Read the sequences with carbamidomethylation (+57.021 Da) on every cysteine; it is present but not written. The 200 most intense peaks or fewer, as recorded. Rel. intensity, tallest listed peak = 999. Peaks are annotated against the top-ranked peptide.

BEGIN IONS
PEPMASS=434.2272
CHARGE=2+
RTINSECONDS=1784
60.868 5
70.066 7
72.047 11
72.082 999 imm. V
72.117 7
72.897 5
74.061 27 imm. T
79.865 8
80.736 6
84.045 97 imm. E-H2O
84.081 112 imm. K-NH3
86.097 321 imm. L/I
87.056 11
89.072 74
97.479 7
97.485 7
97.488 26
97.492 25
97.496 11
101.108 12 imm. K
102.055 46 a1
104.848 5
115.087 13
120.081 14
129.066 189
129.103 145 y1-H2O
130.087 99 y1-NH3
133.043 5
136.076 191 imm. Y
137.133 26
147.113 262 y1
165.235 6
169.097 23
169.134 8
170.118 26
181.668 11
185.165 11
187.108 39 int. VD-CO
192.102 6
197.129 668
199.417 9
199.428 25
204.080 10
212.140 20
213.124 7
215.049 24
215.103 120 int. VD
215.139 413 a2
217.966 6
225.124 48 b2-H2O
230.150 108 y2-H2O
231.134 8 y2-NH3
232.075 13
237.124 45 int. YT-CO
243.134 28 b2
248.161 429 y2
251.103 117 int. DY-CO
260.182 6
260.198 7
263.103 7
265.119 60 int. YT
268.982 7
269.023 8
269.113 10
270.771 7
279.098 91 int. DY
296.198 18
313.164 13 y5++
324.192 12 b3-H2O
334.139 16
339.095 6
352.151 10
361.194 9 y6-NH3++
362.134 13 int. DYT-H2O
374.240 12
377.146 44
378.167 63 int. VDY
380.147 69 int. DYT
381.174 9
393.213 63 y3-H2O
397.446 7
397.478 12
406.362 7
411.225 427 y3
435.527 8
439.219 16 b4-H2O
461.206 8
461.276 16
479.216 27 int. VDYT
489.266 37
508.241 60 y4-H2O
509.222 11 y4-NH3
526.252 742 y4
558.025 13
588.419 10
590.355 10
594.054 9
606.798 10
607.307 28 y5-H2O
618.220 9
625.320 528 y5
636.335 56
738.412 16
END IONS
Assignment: EIVDYTK
Probability: 0.99
Mods: none | Calculated monoisotopic mass: 866.4385 Da | Share of listed intensity explained: 77% | Bonds covered: 5 of 6 | Measured neutral mass: 866.440 Da | Order taken from the database: E1-I2

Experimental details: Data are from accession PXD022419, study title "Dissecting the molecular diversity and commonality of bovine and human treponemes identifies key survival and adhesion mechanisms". Digestion enzyme: trypsin. For these measurements the instrument was Q Exactive.